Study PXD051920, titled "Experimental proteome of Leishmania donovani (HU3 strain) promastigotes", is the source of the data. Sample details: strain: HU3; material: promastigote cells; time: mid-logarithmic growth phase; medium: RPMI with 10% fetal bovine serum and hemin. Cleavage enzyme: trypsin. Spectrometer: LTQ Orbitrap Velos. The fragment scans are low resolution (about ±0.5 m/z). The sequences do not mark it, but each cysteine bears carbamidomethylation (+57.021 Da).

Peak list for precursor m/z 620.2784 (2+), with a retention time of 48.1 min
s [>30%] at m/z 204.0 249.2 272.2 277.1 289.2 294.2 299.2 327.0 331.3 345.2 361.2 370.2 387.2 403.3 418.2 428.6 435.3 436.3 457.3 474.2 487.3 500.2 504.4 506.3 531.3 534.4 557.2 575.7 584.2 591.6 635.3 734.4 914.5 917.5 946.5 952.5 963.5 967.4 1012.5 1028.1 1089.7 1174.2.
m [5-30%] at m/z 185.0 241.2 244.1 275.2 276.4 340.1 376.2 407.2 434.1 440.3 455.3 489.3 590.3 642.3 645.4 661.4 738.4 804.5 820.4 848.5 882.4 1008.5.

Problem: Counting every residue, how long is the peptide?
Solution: The peptide has 10 residues.

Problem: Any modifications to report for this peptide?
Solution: No reportable modification.

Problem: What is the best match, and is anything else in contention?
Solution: LYDNEAMNNR, secure, 99%

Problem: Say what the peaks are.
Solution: 289.2 (y2); 403.3 (y3); 534.4 (y4); 734.4 (y6); 848.5 (y7); 963.5 (y8); 277.1 (b2); 506.3 (b4); 635.3 (b5); 489.3 (b4-NH3); 820.4 (b7-NH3); 249.2 (a2)